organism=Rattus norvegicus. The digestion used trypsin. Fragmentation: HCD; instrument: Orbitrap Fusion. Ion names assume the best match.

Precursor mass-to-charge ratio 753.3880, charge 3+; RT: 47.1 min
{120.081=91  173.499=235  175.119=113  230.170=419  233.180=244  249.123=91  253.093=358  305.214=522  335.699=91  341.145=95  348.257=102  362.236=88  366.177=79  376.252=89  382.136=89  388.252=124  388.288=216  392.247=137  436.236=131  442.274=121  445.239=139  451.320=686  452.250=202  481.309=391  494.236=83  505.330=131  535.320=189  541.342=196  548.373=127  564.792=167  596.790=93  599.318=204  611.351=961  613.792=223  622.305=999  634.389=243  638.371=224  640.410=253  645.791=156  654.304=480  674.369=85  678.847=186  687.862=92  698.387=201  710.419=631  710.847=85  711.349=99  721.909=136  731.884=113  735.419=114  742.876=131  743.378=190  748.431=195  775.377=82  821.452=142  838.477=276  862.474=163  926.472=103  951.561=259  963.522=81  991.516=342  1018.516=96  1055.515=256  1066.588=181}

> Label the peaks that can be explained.
y1 +K[TMTpro] (451.320) | y2 +C[Carbamidomethyl] (611.351) | y3 +V (710.419) | y4 +Q (838.477) | y5 +L (951.561) | y6 +D (1066.588) | b1 +[TMTpro]-M[Oxidation] (452.250) | b2 +F (599.318) | b3 +V (698.387) | b5 +NN (926.472) | b6 +E (1055.515) | b7++ +H (596.790) | b8++ +D (654.304) | b9++ +L (710.847) | y4-NH3 (821.452) | b2-CH4SO (535.320) | b3-CH4SO (634.389) | b4-CH4SO (748.431) | b5-CH4SO (862.474) | b6-CH4SO (991.516) | b8-NH3++ (645.791) | internal HDL (366.177) | internal EHD (382.136) | internal HDLQ (494.236) | imm F (120.081) | intact tag (305.214) | b9++ iso1 (711.349)

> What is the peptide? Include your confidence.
{"[TMTpro]-M[Oxidation]FVNNEHDLQVC[Carbamidomethyl]K[TMTpro]": "99%"}

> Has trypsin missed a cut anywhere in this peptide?
Missed cleavages: none.

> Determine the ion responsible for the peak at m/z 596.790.
At m/z 596.790 the ion is b7++, which denotes the first 7 residues (MFVNNEH), charge 2+.

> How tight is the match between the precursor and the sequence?
The mass error is -2.6 ppm, as the calculated m/z is 753.3900.

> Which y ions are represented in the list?
y1, y2, y3, y4, y5 and y6.